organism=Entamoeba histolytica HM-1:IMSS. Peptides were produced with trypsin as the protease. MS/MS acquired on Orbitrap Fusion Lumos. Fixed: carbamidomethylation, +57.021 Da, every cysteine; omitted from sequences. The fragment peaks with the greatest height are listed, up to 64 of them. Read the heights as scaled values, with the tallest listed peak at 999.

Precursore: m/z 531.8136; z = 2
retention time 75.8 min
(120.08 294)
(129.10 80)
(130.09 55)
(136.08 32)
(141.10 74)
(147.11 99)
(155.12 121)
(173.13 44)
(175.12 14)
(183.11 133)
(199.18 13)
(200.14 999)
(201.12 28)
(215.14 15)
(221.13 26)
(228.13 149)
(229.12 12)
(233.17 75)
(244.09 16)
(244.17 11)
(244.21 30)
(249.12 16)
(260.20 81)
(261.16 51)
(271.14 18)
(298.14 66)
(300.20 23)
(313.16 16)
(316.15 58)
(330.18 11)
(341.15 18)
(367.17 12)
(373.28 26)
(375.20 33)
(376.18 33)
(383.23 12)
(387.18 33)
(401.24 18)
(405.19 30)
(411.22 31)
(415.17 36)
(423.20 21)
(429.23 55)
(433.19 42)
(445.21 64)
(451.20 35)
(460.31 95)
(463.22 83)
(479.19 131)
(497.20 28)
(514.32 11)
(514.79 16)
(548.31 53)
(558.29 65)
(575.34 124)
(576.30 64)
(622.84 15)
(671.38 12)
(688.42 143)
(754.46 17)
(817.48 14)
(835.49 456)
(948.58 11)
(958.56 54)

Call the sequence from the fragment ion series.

In neutral form, the 2+ precursor at m/z 531.8136 has a mass of 1061.613 Da.

y ladder as read from the C-terminus, with water plus a proton (19.018) as the base:
y1 147.11: +128.09 = K
y2 260.20: +113.09 = L/I
y3 373.28: +113.08 = L/I
y4 460.31: +87.03 = S
y5 575.34: +115.03 = D
y6 688.42: +113.08 = L/I
y7 835.49: +147.07 = F
y8 948.58: +113.09 = L/I
Remaining mass between the last y ion and MH+: 114.04 = N

b-ion ladder, read starting at the N-terminus, from a single proton (1.007):
b2 228.13: +227.12 = a gap, perhaps A + R, or L/I + N, or Q + V
b3 375.20: +147.07 = F

Peptide matched to the spectrum: NIFIDSLIK, computed mass 1061.612 Da. These steps cannot tell L from I.

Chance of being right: 99%
Ions assigned:
imm(F): 120.08
y1-H2O: 129.10
y1-NH3: 130.09
y1: 147.11
internal SL-CO: 173.13
internal SL-H2O: 183.11
a2: 200.14
internal SL: 201.12
b2: 228.13
internal ID: 229.12
internal IF-CO: 233.17
y2: 260.20
internal IF: 261.16
internal IDS-H2O: 298.14
internal IDS: 316.15
y3: 373.28
b3: 375.20
internal FID: 376.18
internal IDSL: 429.23
y4: 460.31
internal FIDS: 463.22
y5: 575.34
y6: 688.42
y7-H2O: 817.48
y7: 835.49
y8: 948.58